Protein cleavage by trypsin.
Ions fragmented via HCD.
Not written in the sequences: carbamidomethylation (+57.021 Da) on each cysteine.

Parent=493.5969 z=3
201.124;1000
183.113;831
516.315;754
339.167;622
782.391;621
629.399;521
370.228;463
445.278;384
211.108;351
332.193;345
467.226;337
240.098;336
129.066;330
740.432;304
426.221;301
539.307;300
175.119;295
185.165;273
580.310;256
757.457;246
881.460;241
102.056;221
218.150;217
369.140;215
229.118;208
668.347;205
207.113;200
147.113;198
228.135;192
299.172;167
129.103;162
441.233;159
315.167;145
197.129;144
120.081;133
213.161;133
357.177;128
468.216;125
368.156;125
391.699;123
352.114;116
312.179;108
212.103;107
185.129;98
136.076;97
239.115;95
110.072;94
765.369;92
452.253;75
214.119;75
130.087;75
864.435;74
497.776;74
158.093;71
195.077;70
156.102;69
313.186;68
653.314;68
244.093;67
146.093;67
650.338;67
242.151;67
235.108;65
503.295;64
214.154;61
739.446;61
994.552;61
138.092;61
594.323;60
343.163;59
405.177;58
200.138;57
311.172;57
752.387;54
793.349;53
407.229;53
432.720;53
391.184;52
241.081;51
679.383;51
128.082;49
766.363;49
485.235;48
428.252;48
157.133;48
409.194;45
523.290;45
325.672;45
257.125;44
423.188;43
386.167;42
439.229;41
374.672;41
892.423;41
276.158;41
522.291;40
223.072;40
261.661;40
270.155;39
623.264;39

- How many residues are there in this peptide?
  Number of residues: 12.

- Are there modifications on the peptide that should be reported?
  No, there is none to report.

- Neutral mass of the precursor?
  1477.769 Da; that is (m/z − 1.00728) times 3.

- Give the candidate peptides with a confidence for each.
  QQEVIVNELNHR
Est. probability: 0.99

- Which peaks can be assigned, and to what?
  102.056 (imm. E); 110.072 (imm. H); 158.093 (y1-NH3); 175.119 (y1); 239.115 (b2-H2O); 240.098 (b2-NH3); 257.125 (b2); 270.155 (y4 2+); 312.179 (y2); 325.672 (y5-H2O 2+); 343.163 (internal VNE); 368.156 (b3-H2O); 369.140 (b3-NH3); 386.167 (b3); 391.699 (y6 2+); 409.194 (y3-NH3); 426.221 (y3); 432.720 (y7-NH3 2+); 441.233 (y7 2+); 467.226 (b4-H2O); 485.235 (b4); 497.776 (y8 2+); 539.307 (y4); 580.310 (b5-H2O); 650.338 (y5-H2O); 668.347 (y5); 679.383 (b6-H2O); 765.369 (y6-NH3); 782.391 (y6); 864.435 (y7-NH3); 881.460 (y7); 994.552 (y8)
Probably co-isolated: EVQLALNAK, charge 2, m/z 493.29; its peaks: 147.113 (y1); 218.150 (y2); 229.118 (b2); 332.193 (y3); 357.177 (b3); 445.278 (y4); 516.315 (y5); 629.399 (y6); 757.457 (y7)